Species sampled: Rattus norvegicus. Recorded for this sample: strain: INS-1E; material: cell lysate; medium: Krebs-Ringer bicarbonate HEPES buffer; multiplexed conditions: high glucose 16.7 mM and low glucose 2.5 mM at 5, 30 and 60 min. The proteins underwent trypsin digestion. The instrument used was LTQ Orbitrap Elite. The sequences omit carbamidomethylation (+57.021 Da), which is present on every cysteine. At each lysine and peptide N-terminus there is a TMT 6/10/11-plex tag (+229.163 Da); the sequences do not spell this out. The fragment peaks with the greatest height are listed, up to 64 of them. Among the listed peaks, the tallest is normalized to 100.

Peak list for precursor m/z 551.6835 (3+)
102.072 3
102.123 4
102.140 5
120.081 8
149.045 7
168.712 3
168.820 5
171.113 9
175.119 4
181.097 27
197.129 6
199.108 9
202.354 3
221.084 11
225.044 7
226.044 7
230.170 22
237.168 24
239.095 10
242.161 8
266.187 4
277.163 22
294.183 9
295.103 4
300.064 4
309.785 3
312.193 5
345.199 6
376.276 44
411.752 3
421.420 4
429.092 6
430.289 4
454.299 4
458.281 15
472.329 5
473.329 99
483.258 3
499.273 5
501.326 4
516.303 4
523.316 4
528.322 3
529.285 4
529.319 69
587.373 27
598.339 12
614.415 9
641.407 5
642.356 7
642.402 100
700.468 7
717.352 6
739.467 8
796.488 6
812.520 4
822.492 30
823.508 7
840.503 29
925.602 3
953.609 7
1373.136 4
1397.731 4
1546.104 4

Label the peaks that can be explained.
376.28	y1 +K
473.33	y2 +P
237.17	y2²⁺
587.37	y3 +N
345.20	b1 +D
458.28	b2 +L
529.32	b3 +A
642.40	b4 +L
840.50	b6 +PT
822.49	b6-H2O
430.29	a2
501.33	a3
171.11	int. PT-CO
181.10	int. PT-H2O
199.11	int. PT
294.18	int. LPT-H2O
312.19	int. LPT
230.17	tag ion

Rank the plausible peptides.
DLALPTLLNPK [near certain]